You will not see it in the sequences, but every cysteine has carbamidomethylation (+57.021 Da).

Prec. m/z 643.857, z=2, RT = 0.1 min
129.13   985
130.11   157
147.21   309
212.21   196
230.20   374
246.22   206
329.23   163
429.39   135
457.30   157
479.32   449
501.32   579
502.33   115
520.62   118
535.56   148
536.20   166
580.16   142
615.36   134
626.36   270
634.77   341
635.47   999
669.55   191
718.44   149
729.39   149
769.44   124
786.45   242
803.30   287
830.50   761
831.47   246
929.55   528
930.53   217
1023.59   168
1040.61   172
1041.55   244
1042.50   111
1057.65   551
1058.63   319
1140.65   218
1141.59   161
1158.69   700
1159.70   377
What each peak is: 147.21 [y1 +K], 246.22 [y2 +V], 501.32 [y5 +PGT], 615.36 [y6 +N], 729.39 [y7 +N], 830.50 [y8 +T], 929.55 [y9 +V], 1057.65 [y10 +Q], 1158.69 [y11 +T], 580.16 [y11++], 230.20 [b2 +KT], 457.30 [b4 +QV], 786.45 [b7 +TNN], 1041.55 [b10 +PGT], 1140.65 [b11 +V], 129.13 [y1-H2O], 329.23 [y3-H2O], 1040.61 [y10-NH3], 212.21 [b2-H2O], 769.44 [b7-NH3], 1023.59 [b10-H2O], 429.39 [a4], 634.77 [precursor-H2O++], 502.33 [y5 isotope], 831.47 [y8 isotope], 930.53 [y9 isotope], 1042.50 [b10 isotope], 1058.63 [y10 isotope], 1159.70 [y11 isotope]
Sequence: KTQVTNNPGTVK, probability 0.99
Modifications: none; Formula: C54H95N17O19; Calculated monoisotopic mass: 1285.6990 Da; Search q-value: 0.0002; From protein: Isoform 3 of PDZ and LIM domain protein 5 (PDLIM5, Q96HC4-3); Protein positions: 98-109; Protein's organism: Homo sapiens; Neutral mass: 1285.699 Da

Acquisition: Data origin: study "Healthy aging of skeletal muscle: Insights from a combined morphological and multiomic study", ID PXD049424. Species of origin: Homo sapiens. The sample was digested using trypsin. Tandem mass spectra were obtained on Orbitrap Fusion Lumos by means of HCD fragmentation. Fragments were measured at unit resolution, so match them within 0.5 m/z.